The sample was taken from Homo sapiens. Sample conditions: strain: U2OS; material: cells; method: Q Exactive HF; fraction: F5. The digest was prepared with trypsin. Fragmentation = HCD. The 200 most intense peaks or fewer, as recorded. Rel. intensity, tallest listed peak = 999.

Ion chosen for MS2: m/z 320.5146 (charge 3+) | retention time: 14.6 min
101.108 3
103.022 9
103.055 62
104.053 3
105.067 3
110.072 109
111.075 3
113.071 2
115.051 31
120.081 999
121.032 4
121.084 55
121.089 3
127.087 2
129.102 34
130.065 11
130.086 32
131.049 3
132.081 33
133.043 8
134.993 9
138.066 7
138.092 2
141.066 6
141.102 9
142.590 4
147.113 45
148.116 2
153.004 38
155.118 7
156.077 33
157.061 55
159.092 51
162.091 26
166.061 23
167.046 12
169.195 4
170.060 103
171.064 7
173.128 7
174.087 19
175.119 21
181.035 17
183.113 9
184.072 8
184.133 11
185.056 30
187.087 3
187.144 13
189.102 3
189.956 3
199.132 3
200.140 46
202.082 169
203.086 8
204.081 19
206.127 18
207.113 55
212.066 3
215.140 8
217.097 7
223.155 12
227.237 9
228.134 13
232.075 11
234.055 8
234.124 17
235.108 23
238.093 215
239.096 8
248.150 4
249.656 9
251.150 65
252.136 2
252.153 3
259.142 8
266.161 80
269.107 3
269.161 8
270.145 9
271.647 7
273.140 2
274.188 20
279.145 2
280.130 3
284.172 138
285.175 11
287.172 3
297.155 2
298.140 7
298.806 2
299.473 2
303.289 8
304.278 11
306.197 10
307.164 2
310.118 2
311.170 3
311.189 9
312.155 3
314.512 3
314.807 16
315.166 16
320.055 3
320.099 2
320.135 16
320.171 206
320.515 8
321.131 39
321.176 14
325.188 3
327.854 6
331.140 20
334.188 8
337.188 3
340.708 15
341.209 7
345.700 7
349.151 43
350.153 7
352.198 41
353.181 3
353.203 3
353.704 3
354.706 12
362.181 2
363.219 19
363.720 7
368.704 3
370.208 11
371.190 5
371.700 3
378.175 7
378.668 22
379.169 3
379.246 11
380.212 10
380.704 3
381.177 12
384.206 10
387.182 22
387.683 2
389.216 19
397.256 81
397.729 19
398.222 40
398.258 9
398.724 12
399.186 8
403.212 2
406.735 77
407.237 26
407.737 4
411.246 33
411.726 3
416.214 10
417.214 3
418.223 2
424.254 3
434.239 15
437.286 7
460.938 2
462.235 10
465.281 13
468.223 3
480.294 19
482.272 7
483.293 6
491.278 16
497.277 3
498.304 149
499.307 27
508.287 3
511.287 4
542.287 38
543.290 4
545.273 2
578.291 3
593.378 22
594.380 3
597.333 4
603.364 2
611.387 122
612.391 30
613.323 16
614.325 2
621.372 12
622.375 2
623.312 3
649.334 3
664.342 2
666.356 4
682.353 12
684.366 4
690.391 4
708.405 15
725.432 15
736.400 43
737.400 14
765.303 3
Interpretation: FSNLTIHK
Estimated probability: 0.99
Mods: none
Annotation: 101.108 = K immonium, 110.072 = H immonium, 111.075 = H immonium 13C, 120.081 = F immonium, 121.084 = F immonium 13C, 129.102 = y1-H2O, 130.086 = y1-NH3, 142.590 = y2^2, 147.113 = y1, 148.116 = y1 13C, 174.087 = int SN-CO, 184.072 = int SN-H2O, 187.144 = int LT-CO, 199.132 = y3^2, 200.140 = int NL-CO, 202.082 = int SN, 203.086 = int SN 13C, 207.113 = a2, 215.140 = int LT, 217.097 = b2-H2O, 223.155 = int IH-CO, 228.134 = int NL, 235.108 = b2, 249.656 = y4^2, 251.150 = int IH, 252.153 = int IH 13C, 266.161 = y2-H2O, 284.172 = y2, 285.175 = y2 13C, 297.155 = int SNL-H2O, 306.197 = y5^2, 314.512 = precursor-H2O^3, 315.166 = int SNL, 320.515 = precursor^3, 331.140 = b3-H2O, 334.188 = int TIH-H2O, 349.151 = b3, 350.153 = b3 13C, 352.198 = int TIH, 353.203 = int TIH 13C, 354.706 = y6-NH3^2, 363.219 = y6^2, 363.720 = y6^2 13C, 379.246 = y3-H2O, 397.256 = y3, 397.729 = y7-H2O^2, 398.222 = y7-NH3^2, 398.258 = y3 13C, 398.724 = y7-NH3^2 13C, 406.735 = y7^2, 407.237 = y7^2 13C, 407.737 = y7^2 13C2, 416.214 = int SNLT, 417.214 = int SNLT 13C, 434.239 = a4, 462.235 = b4, 465.281 = int LTIH, 480.294 = y4-H2O, 498.304 = y4, 499.307 = y4 13C, 545.273 = b5-H2O, 593.378 = y5-H2O, 594.380 = y5-H2O 13C, 611.387 = y5, 612.391 = y5 13C, 708.405 = y6-NH3, 725.432 = y6